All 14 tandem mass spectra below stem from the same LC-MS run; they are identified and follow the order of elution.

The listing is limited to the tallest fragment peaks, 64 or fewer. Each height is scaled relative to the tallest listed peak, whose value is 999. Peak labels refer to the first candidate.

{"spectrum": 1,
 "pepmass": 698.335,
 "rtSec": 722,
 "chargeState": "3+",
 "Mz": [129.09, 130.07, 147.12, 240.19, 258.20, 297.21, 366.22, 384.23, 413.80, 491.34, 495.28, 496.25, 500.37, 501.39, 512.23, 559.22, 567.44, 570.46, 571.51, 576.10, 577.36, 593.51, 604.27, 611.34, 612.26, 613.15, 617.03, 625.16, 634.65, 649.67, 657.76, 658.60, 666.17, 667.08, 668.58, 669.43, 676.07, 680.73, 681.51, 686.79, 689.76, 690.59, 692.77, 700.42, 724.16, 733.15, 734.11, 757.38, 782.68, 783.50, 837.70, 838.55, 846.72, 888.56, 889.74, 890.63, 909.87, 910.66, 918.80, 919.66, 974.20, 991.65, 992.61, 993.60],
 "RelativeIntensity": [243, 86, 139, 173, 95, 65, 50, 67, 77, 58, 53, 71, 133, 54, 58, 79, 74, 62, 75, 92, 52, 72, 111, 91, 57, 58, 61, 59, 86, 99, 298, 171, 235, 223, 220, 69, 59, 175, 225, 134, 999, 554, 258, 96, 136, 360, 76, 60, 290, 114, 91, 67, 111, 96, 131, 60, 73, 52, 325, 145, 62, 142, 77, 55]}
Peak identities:
147.12	y1
240.19	b2-H2O
258.20	b2
297.21	b3-H2O
384.23	b4-H2O
500.37	y4
501.39	y4 M+1
512.23	b5-H2O
611.34	b6-H2O or y5-H2O
625.16	y10++
668.58	y11++
692.77	precursor-H2O+++
724.16	b13-H2O++ or y12-H2O++
733.15	y12++ or b13++
757.38	y6
782.68	y13++
846.72	y14++
918.80	y16++
991.65	y8
992.61	y8 M+1
Peptide: EQGSQVESEKPHQEPQQK (0.99)
Chemical formula: C86H137N27O34 | Theoretical neutral mass: 2091.9821 Da | Bonds covered: 9 of 17

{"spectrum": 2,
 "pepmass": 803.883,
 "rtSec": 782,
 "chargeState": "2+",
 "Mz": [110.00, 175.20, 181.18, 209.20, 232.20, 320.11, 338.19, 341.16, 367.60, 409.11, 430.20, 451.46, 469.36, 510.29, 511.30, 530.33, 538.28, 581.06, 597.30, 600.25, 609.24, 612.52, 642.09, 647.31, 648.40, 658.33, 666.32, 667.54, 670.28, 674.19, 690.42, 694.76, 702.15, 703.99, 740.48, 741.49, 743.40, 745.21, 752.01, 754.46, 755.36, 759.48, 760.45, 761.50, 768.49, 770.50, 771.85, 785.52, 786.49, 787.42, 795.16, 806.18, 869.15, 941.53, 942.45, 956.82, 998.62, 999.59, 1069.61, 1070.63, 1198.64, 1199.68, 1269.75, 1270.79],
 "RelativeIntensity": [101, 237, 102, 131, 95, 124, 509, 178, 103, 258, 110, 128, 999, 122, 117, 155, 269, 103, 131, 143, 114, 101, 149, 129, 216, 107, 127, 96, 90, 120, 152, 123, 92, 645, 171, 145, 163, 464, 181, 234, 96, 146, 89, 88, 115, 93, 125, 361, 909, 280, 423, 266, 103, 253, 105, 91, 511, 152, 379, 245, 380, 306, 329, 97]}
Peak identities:
110.00	Imm-H
175.20	y1
320.11	b3-H2O
338.19	b3
409.11	b4
430.20	y4
510.29	a5
538.28	b5
609.24	b6
648.40	b7-H2O
666.32	b7
703.99	y14++
768.49	y15++
795.16	precursor-H2O++
941.53	y9
942.45	y9 M+1
998.62	y10
999.59	y10 M+1
1069.61	y11
1070.63	y11 M+1
1198.64	y12
1199.68	y12 M+1
1269.75	y13
1270.79	y13 M+1
Peptide: AEHAEAGPNATQAPSR (0.99)
Chemical formula: C65H103N23O25 | Theoretical neutral mass: 1605.7495 Da | Bonds covered: 9 of 15

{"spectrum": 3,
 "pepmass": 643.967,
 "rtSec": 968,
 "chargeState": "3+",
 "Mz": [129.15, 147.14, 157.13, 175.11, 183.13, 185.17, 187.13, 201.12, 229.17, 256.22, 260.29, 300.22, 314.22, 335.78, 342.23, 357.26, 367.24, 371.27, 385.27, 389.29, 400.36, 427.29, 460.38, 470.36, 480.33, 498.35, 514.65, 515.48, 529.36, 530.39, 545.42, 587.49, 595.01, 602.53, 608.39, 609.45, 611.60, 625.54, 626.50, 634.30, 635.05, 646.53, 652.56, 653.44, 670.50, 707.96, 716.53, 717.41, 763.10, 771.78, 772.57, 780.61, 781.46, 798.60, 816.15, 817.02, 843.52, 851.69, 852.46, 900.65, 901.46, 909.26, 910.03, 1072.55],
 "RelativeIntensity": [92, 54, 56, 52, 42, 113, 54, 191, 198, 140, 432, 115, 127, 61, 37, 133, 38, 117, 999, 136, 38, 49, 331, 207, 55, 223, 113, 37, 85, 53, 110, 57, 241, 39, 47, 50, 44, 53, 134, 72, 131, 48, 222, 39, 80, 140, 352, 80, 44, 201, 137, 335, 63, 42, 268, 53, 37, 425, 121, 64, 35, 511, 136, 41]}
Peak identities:
157.13	y1-H2O
175.11	y1
201.12	a2
229.17	b2
300.22	b3
314.22	b6++
335.78	y5++
371.27	b4
400.36	y3
545.42	y9++
595.01	y10++
652.56	y11++
670.50	y5
716.53	y12++
780.61	y13++
816.15	y14++
851.69	y15++
909.26	y16++
Peptide: IDAAQQDVSC[Carbamidomethyl]GDNRPQR (0.99)
Chemical formula: C75H124N28O30S | Theoretical neutral mass: 1928.8759 Da | Bonds covered: 11 of 16

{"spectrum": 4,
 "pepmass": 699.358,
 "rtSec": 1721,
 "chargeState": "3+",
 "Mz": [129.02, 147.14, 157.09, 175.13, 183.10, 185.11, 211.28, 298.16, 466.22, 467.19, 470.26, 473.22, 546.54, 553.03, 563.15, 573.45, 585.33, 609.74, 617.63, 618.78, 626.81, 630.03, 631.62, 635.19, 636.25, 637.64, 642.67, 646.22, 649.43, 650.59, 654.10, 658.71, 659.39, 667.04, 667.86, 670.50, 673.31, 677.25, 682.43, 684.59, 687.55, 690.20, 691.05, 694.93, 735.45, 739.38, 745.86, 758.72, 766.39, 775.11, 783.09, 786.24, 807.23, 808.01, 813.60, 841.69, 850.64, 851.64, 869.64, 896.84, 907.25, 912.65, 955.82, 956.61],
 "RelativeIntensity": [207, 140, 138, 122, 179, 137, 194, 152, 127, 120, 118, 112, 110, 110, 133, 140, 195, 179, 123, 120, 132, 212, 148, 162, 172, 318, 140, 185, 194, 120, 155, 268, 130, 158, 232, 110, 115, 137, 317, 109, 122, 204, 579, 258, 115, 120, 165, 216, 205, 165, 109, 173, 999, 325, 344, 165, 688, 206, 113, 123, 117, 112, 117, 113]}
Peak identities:
157.09	y1-H2O
175.13	y1
466.22	b5-H2O
630.03	y11++
637.64	y18+++
691.05	b14++
758.72	y14++
807.23	y15++
813.60	y7
850.64	y16++
907.25	y17++
955.82	y18++
Peptide: VSPLSPEGAESQTPTNKPTR (0.90)
Chemical formula: C88H146N26O33 | Theoretical neutral mass: 2095.0546 Da | Bonds covered: 9 of 19

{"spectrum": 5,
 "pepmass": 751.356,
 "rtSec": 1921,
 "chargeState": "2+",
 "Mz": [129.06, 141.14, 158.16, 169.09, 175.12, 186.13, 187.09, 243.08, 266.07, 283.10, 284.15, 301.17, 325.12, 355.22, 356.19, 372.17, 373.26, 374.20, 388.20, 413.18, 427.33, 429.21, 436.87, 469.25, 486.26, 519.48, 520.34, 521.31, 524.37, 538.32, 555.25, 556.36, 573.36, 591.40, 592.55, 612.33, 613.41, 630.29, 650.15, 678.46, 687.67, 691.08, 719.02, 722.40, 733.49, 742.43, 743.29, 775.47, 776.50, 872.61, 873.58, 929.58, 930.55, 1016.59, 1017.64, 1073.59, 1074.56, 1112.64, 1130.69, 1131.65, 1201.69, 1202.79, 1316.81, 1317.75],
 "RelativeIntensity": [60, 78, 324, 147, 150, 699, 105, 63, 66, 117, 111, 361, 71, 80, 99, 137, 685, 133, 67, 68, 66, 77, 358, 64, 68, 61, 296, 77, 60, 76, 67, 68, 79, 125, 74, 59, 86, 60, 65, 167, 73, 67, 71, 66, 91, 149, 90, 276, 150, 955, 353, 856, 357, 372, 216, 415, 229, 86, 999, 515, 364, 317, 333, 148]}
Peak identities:
158.16	a2
169.09	b2-NH3
175.12	y1
186.13	b2
283.10	b3-H2O
301.17	b3
355.22	b4-NH3
356.19	y3-NH3
372.17	b4
373.26	y3
374.20	y3 M+1
429.21	b5
436.87	y8++
469.25	b6-NH3
486.26	b6
520.34	y4
521.31	y4 M+1
555.25	b7-H2O
556.36	b7-NH3
591.40	y5
612.33	b8-H2O
630.29	b8
678.46	y6
742.43	precursor-H2O++
775.47	y7
776.50	y7 M+1
872.61	y8
873.58	y8 M+1
929.58	y9
930.55	y9 M+1
1016.59	y10
1017.64	y10 M+1
1073.59	y11
1074.56	y11 M+1
1112.64	y12-H2O
1130.69	y12
1131.65	y12 M+1
1201.69	y13
1202.79	y13 M+1
1316.81	y14
1317.75	y14 M+1
Peptide: NADAGGSGPPSAFPTR (0.99)
Chemical formula: C63H96N20O23 | Theoretical neutral mass: 1500.6957 Da | Bonds covered: 13 of 15

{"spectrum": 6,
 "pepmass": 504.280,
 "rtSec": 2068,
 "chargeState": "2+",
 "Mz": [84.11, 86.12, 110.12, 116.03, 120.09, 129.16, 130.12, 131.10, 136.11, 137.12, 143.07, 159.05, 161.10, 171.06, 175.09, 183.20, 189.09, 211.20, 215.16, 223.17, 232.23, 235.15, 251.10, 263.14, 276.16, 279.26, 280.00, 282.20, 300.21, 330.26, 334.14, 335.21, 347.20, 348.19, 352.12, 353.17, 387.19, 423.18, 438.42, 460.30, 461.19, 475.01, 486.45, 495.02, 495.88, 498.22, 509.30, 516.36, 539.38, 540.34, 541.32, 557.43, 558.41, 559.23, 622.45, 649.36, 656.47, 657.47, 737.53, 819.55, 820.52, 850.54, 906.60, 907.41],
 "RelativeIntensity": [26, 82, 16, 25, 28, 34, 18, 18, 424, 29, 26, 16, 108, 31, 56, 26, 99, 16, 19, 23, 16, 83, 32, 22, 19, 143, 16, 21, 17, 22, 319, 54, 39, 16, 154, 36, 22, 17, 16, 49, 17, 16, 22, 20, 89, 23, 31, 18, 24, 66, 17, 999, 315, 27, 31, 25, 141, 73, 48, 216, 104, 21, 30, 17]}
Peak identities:
86.12	Imm-L/I
136.11	Imm-Y
161.10	a2
171.06	b2-H2O
175.09	y1
189.09	b2
276.16	y2
279.26	y5++
330.26	y3-NH3
334.14	b3-H2O
347.20	y3
352.12	b3
353.17	b3 M+1
460.30	y4
461.19	y4 M+1
539.38	y5-H2O
540.34	y5-NH3
541.32	y5-NH3 M+1
557.43	y5
558.41	y5 M+1
656.47	y6
657.47	y6 M+1
819.55	y7
820.52	y7 M+1
906.60	y8
907.41	y8 M+1
Peptide: TSYVPLATR (0.99)
Chemical formula: C45H74N12O14 | Theoretical neutral mass: 1006.5447 Da | Bonds covered: 8 of 8

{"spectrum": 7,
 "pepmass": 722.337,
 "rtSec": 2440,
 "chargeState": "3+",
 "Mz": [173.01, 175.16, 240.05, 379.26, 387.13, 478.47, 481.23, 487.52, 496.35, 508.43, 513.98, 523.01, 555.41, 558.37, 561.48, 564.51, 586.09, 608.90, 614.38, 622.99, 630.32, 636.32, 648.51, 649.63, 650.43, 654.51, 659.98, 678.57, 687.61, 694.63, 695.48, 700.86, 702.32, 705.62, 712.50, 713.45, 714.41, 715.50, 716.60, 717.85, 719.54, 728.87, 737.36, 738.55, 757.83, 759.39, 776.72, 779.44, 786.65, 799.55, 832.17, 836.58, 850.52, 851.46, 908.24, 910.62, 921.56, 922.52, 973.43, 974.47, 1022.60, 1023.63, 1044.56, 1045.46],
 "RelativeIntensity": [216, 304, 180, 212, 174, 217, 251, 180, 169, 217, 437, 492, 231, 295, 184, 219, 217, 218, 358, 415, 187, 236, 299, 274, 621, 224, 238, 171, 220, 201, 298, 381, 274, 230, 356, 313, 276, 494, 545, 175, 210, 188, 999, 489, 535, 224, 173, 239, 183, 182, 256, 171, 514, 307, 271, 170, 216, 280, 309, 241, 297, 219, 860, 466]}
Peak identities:
487.52	b9++
523.01	b10++
561.48	y12++
622.99	b12++
650.43	y7
654.51	y14++
716.60	precursor-H2O+++
737.36	y8
738.55	y8 M+1
850.52	y9
851.46	y9 M+1
921.56	y10
973.43	b9
974.47	b9 M+1
1022.60	y11
1023.63	y11 M+1
1044.56	b10
1045.46	b10 M+1
Peptide: GTEDRDPSDAVTALSSNASGSK (0.90)
Chemical formula: C85H141N27O39 | Theoretical neutral mass: 2163.9880 Da | Bonds covered: 8 of 21

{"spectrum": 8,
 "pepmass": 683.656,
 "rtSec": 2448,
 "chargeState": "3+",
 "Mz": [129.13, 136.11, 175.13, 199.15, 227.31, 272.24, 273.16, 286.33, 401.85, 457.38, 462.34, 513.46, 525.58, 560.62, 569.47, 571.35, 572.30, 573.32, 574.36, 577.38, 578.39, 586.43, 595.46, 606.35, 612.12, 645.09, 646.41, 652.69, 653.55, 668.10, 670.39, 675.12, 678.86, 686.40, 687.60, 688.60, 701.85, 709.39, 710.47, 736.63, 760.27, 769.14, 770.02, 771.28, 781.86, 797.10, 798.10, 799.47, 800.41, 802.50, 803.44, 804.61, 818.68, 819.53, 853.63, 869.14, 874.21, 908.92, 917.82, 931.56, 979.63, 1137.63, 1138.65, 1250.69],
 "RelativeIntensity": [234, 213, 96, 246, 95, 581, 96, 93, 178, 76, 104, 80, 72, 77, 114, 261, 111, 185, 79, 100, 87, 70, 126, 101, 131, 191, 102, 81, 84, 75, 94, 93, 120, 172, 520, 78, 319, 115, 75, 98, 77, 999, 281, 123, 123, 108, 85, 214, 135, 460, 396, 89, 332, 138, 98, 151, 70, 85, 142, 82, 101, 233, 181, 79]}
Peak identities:
175.13	y1
272.24	y2
286.33	y5++
569.47	b12++
571.35	y5
572.30	y5 M+1
686.40	y6
709.39	b8
799.47	y7
800.41	y7 M+1
874.21	y16-H2O++
1137.63	b12
1138.65	b12 M+1
1250.69	b13
Peptide: AAAAASHEPESDILDPSDPR (0.90)
Chemical formula: C85H133N25O34 | Theoretical neutral mass: 2047.9447 Da | Bonds covered: 7 of 19

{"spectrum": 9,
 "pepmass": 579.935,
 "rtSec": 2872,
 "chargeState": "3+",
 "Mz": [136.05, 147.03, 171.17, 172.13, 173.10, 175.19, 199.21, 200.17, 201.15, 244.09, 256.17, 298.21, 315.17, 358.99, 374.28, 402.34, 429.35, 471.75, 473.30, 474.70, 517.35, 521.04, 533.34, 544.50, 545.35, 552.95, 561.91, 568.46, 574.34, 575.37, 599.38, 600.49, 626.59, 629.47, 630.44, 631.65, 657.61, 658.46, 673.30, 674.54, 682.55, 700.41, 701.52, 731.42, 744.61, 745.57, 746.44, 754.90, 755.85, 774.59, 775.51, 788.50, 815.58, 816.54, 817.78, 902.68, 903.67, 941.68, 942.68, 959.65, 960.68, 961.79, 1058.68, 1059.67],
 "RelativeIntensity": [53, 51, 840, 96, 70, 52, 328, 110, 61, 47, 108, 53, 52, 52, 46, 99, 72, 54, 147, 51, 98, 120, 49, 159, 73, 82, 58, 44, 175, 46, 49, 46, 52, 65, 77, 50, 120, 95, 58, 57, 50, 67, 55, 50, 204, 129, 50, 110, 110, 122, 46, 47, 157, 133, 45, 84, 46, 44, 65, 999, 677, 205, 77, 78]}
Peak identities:
175.19	y1
374.28	y3
473.30	y4
533.34	b10++
574.34	y5 or b6
626.59	y11++
774.59	y7
775.51	y7 M+1
Peptide: GDDAQSC[Carbamidomethyl]MVTVTVQAR (0.90)
Chemical formula: C68H116N22O27S2 | Theoretical neutral mass: 1736.7822 Da | Bonds covered: 6 of 15

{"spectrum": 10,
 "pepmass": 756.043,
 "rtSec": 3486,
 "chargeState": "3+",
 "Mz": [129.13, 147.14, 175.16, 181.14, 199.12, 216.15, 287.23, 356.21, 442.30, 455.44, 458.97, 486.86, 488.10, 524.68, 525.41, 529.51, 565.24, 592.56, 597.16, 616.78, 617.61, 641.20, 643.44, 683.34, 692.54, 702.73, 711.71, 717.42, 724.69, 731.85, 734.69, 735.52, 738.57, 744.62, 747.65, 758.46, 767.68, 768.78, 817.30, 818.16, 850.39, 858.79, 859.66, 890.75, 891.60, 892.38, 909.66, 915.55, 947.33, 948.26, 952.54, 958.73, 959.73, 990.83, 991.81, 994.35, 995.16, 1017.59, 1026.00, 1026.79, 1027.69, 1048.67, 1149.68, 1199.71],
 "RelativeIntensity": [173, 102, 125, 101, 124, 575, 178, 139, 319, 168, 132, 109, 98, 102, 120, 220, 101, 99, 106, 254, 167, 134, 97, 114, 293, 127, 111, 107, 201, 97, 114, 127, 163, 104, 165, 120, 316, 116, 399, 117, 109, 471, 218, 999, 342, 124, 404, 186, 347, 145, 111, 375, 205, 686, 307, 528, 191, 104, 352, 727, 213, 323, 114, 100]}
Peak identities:
175.16	y1
199.12	b2-NH3
216.15	b2
287.23	b3
356.21	b4-H2O
767.68	y13++
817.30	y14++
890.75	y15++
915.55	b17-H2O++
947.33	y16++
990.83	y17++
1026.00	y18++
1149.68	y10
Peptide: SQASIFVLRDPTEQSTSM[Oxidation]PR (0.90)
Chemical formula: C95H156N28O34S | Theoretical neutral mass: 2265.1059 Da | Bonds covered: 8 of 19

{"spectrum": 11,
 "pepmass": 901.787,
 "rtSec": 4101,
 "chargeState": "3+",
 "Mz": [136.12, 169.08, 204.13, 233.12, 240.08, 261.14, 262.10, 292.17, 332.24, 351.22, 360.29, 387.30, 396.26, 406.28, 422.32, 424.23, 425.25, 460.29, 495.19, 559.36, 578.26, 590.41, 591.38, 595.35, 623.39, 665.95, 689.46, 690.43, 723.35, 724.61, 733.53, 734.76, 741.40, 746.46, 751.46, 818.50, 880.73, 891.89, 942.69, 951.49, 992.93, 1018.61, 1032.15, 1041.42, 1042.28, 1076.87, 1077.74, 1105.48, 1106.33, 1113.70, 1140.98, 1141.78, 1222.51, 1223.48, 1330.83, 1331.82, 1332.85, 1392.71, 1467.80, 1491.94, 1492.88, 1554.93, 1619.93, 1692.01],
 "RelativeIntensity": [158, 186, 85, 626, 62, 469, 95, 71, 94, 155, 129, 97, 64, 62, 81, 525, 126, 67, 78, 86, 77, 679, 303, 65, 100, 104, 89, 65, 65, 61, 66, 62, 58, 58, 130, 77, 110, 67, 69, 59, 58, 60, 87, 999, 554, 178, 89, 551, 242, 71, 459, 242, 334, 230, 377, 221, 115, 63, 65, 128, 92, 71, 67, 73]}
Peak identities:
136.12	Imm-Y
204.13	y2
233.12	a2
261.14	b2
351.22	y3
396.26	a3
406.28	b3-H2O
422.32	y4
424.23	b3
425.25	b3 M+1
495.19	b4
590.41	y6
591.38	y6 M+1
595.35	a6
623.39	b6
665.95	y14++
689.46	y7
818.50	y8
1018.61	y10
1032.15	y21-H2O++
1041.42	y21++
1076.87	y22++
1105.48	y23++
1140.98	y24++
1222.51	y25++
1330.83	y14
1331.82	y14 M+1
1467.80	y15
1554.93	y16
Peptide: M[Oxidation]LYAGAPTTVQSHPGSASLEVPAAFGK (0.99)
Chemical formula: C120H187N31O38S | Theoretical neutral mass: 2702.3374 Da | Bonds covered: 15 of 26

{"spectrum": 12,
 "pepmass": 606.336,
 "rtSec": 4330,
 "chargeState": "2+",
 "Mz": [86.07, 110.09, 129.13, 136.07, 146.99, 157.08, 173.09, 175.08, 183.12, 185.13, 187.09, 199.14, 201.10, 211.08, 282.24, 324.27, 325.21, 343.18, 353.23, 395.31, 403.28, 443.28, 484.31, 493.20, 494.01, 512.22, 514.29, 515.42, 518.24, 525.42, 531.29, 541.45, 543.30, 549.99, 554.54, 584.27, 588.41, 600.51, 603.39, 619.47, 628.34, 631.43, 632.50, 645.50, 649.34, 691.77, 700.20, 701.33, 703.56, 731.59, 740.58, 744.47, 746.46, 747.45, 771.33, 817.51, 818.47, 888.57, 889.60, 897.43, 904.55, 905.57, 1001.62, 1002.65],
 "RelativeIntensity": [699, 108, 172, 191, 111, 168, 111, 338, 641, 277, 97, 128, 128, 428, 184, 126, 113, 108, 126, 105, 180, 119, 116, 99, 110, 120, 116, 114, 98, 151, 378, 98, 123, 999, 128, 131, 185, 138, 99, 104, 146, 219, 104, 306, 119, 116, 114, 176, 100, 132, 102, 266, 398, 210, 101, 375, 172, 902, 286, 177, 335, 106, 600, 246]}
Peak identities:
175.08	y1
183.12	a2
211.08	b2
324.27	b3
395.31	b4
403.28	y3
518.24	y4
549.99	y10++
631.43	y5
632.50	y5 M+1
746.46	y6
747.45	y6 M+1
817.51	y7
818.47	y7 M+1
888.57	y8
889.60	y8 M+1
904.55	b9-H2O
905.57	b9-H2O M+1
1001.62	y9
1002.65	y9 M+1
Peptide: LPLAADLDLDR (0.99)
Chemical formula: C53H90N14O18 | Theoretical neutral mass: 1210.6558 Da | Bonds covered: 9 of 10

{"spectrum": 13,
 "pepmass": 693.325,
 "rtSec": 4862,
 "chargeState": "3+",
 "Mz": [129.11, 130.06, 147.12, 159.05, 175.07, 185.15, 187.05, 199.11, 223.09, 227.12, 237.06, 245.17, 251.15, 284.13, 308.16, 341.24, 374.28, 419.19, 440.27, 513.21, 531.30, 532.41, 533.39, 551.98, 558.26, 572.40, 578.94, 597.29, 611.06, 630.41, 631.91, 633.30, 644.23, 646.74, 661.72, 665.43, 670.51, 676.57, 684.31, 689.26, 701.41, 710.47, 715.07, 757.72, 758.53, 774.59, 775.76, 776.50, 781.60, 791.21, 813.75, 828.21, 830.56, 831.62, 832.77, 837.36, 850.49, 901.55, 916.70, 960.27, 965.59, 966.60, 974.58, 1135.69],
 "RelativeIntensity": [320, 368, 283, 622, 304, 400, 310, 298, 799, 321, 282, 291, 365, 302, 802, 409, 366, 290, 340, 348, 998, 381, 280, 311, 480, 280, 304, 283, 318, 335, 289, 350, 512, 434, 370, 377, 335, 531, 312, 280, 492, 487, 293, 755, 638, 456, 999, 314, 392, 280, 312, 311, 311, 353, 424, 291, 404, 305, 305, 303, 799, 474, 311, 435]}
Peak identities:
175.07	y1
374.28	y4
419.19	b3-H2O
630.41	y6
689.26	b13++
701.41	y7
715.07	y14++
830.56	y8
850.49	b8
901.55	y9
Peptide: EC[Carbamidomethyl]FAAAAEVVEAEAQQAGAR (0.99)
Chemical formula: C86H136N26O32S | Theoretical neutral mass: 2076.9535 Da | Bonds covered: 8 of 19

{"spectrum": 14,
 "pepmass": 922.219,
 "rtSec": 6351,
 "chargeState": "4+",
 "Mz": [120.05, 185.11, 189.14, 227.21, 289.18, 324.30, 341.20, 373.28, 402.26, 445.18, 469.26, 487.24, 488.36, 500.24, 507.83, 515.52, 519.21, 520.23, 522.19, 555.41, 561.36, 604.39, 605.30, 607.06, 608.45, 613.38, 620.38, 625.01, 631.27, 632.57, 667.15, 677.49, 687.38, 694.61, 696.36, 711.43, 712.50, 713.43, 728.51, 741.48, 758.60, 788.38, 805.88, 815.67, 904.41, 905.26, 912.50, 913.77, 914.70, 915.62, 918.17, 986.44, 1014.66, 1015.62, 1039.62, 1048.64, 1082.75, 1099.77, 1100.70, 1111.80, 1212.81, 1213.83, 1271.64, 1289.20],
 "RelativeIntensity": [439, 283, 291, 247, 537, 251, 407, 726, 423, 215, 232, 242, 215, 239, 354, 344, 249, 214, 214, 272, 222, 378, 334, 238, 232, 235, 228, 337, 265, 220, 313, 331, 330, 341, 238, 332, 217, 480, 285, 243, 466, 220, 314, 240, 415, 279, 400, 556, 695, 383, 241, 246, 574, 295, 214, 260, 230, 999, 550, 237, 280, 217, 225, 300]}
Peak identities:
120.05	Imm-F
189.14	y2
227.21	b2
324.30	b3
373.28	y4
515.52	y6
713.43	y8
913.77	b8
918.17	precursor-H2O++++
1014.66	b9
1015.62	b9 M+1
1111.80	b10
1212.81	a11
Peptide: LLPLEAM[Oxidation]ETPEFLQLQNEISSSLSTGQPTAAPSVA (0.90)
Chemical formula: C161H261N39O57S | Theoretical neutral mass: 3684.8444 Da | Bonds covered: 9 of 34

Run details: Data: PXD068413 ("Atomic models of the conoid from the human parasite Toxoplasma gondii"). The sample comes from Toxoplasma gondii. Proteins were cut into peptides with trypsin. Mass spectrometer: Orbitrap Eclipse. Fragment masses are of low resolution, good to about 0.5 m/z.